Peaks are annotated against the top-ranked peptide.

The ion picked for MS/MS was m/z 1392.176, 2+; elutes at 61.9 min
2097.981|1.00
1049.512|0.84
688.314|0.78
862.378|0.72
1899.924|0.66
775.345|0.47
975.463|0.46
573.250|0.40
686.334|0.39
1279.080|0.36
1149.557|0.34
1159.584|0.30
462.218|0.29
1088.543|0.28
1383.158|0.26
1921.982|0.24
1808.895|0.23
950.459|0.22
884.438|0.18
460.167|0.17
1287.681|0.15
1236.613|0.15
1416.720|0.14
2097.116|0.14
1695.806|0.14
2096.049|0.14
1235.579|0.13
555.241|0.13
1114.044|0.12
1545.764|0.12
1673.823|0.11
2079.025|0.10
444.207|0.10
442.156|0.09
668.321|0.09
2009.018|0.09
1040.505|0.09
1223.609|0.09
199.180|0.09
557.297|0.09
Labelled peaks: 462.218 y4 | 688.314 y6 | 775.345 y7 | 862.378 y8 | 975.463 y9 | 1088.543 y10 | 1159.584 y11 | 1287.681 y12 | 1416.720 y13 | 1545.764 y14 | 1673.823 y15 | 1899.924 y17 | 950.459 y17++ | 1049.512 y19++ | 1114.044 y20++ | 1149.557 y21++ | 1235.579 y23++ | 1279.080 y24++ | 557.297 b6 | 686.334 b7 | 884.438 b9 | 1695.806 b16 | 1808.895 b17 | 1921.982 b18 | 2009.018 b19 | 2096.049 b20 | 444.207 y4-H2O | 573.250 y5-H2O | 1040.505 y19-H2O++ | 668.321 b7-H2O | 2079.025 b20-NH3 | 199.180 a2 | 1383.158 p-H2O++
First choice: LISGDAEPTPEQEEKALLSSPEGEEK
Estimated confidence: 0.99
PTMs: none; Theoretical neutral mass: 2782.3396 Da; Intensity explained: 84%; Backbone bonds with an ion: 17 of 25; Stretches of unproven order: G4-D5, P8-T9, P10-E11, P21-E22, G23-K26

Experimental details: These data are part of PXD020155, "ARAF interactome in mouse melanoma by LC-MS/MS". The analysed material came from Mus musculus. Protease used: trypsin. Tandem mass spectra were obtained on Q Exactive HF-X by means of HCD fragmentation.